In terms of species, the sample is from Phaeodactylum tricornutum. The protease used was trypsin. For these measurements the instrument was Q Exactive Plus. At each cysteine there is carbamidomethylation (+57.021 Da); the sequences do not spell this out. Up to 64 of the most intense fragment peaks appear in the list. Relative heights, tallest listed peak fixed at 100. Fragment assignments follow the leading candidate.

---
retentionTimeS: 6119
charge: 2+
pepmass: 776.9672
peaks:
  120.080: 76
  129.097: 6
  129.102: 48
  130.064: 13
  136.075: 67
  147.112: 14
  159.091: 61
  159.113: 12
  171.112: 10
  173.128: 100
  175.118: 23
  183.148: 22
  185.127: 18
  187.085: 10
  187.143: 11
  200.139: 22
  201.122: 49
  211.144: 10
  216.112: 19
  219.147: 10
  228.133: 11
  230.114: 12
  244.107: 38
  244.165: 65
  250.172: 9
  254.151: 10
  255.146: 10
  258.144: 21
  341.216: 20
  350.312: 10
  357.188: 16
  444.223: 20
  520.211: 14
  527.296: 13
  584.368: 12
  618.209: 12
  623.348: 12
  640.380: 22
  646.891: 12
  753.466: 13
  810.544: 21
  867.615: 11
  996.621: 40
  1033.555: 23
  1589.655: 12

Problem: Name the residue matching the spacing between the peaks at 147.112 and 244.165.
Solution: The gap equals 97.053 and corresponds to proline (P), which has a residue mass of 97.053.

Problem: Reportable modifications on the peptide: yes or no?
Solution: Nope.

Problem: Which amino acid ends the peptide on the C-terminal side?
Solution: Lysine, symbol K.

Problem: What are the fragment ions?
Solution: y1 +K (147.112), y2 +P (244.165), y5 +NLL (584.368), y7 +II (810.544), y8 +W (996.621), b2 +TV (201.122), b3 +G (258.144), b4 +W (444.223), y1-H2O (129.102), a2 (173.128), int(IIN) (341.216), int(GWL) (357.188), int(WIIN) (527.296), imm W (159.091)

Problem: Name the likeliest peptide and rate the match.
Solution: TVGWLWIINLLPK (0.99)

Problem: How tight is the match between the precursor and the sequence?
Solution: The expected m/z is 776.9661, making the error +1.4 ppm.